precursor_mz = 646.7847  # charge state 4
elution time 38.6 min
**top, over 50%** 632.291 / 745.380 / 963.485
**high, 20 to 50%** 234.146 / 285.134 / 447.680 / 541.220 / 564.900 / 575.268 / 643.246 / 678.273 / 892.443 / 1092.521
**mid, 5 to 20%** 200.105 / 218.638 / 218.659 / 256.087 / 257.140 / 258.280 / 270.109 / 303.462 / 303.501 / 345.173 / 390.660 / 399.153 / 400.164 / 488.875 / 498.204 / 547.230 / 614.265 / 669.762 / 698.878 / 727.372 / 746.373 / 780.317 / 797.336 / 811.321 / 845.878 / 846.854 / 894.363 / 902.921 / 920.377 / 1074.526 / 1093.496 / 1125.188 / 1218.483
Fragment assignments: 234.146 = y2 +SK, 575.268 = y5 +PDE, 632.291 = y6 +G, 745.380 = y7 +L, 892.443 = y8 +F, 963.485 = y9 +A, 1092.521 = y10 +E, 845.878 = y15++, 902.921 = y16++ +N, 285.134 = b2 +HF, 400.164 = b3 +D, 643.246 = b6 +GGE, 780.317 = b7 +H, 390.660 = b7++, 894.363 = b8 +N, 447.680 = b8++, 547.230 = b10++ +AQ, 678.273 = b12++ +FD, 498.204 = b13+++ +H, 811.321 = b14++ +E, 541.220 = b14+++, 846.854 = b15++ +A, 564.900 = b15+++, 920.377 = b16++ +F, 345.173 = y3-H2O, 727.372 = y7-H2O, 1074.526 = y10-H2O, 669.762 = b12-NH3++, 257.140 = a2, 200.105 = internal AQ, 270.109 = internal GPD, 399.153 = internal GPDE
Proposed peptide: HFDGGEHNAQFDHEAFLGPDESK
Confidence: 99%
Modified residues: none
Mass error: +1.8 ppm
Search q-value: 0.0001

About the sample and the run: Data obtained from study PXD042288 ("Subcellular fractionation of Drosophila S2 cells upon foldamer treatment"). Sample source (organism): Drosophila melanogaster. Experimental condition: material: cultured cells; medium: Schneider's Drosophila medium; time: 48 h. The protease here was trypsin. Fragmentation was carried out by HCD, with Q Exactive HF as the instrument.